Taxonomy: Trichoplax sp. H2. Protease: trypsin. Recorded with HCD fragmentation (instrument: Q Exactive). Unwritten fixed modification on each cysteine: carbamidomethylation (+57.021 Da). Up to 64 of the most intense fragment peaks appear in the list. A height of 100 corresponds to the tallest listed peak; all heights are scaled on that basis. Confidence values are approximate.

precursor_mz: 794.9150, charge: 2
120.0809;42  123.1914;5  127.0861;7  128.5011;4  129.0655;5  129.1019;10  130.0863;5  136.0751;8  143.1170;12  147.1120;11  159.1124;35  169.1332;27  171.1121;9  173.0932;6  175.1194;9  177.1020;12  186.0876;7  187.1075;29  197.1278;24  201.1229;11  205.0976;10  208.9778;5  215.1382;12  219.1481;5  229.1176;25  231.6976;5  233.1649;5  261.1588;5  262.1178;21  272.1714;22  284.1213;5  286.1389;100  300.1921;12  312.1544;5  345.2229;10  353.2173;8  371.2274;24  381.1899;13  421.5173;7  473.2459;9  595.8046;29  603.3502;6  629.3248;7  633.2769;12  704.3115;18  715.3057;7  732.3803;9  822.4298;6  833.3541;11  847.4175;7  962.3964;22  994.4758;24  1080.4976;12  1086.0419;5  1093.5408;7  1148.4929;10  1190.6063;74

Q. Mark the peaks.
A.
y1: 147.11
y6: 603.35
y7: 732.38
y8: 847.42
y9: 994.48
y10: 1093.54
y11: 1190.61
y11(2+): 595.80
b2: 229.12
b3: 286.14
y1-H2O: 129.10
y1-NH3: 130.09
a2: 201.12
GA internal: 129.07
GL-CO internal: 143.12
PV-CO internal: 169.13
GL internal: 171.11
AT internal: 173.09
PV internal: 197.13
TL internal: 215.14
immonium F: 120.08

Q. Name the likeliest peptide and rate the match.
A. {"IDGLPVFDENGATLK": 0.99}
Probably mixed in: SVIFLDDCVGQSVEEACSNPR (3+, m/z 794.69): y1 175.12, b2 187.11, y2 272.17, b3 300.19, y4 473.25, y5 633.28, y6 704.31, y7 833.35, y8 962.40, y10 1148.49